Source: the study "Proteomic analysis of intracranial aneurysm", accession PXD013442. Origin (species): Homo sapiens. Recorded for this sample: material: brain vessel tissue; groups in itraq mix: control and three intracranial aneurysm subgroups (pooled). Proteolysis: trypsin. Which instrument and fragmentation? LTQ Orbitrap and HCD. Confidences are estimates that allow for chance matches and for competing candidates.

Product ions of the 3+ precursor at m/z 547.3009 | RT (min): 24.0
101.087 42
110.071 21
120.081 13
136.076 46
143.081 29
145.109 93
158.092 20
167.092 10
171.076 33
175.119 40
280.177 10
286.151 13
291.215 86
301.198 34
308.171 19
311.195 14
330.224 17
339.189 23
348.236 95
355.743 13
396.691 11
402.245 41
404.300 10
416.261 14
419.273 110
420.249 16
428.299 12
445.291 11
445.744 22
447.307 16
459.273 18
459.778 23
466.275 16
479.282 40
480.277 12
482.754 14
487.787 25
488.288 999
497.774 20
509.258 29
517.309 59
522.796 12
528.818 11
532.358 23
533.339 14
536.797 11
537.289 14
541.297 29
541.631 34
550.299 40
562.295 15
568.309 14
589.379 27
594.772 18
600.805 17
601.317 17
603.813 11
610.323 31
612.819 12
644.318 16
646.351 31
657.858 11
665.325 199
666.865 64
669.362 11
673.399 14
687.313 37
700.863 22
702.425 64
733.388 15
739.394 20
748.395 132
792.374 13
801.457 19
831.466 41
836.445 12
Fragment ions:
y1 +R 175.119
y3 +LQ 416.261
y4 +T 517.309
y5 +E 646.351
y6^2+ +K[iTRAQ4plex] 459.778
y7^2+ +G 488.288
y9^2+ +EN[Deamidated] 610.323
y10^2+ +L 666.865
b1 +[iTRAQ4plex]-Y 308.171
b3 +LE 550.299
b4 +N[Deamidated] 665.325
b6^2+ +GK[iTRAQ4plex] 497.774
b7^2+ +E 562.295
b8^2+ +T 612.819
b9^2+ +L 669.362
b10^2+ +Q 733.388
y1-17 158.092
y2-17 286.151
y7-18^2+ 479.282
y8-18^2+ 536.797
y8-17^2+ 537.289
y9-18^2+ 601.317
y10-18^2+ 657.858
b8-18^2+ 603.813
a1 280.177
p-18^3+ 541.297
p-17^3+ 541.631
int GK[iTRAQ4plex] 330.224
int K[iTRAQ4plex]E 402.245
imm Y 136.076
tag ion 145.109
Best hit: [iTRAQ4plex]-YLEN[Deamidated]GK[iTRAQ4plex]ETLQR 0.99
Matched intensity: 61%
Measured neutral mass: 1638.881 Da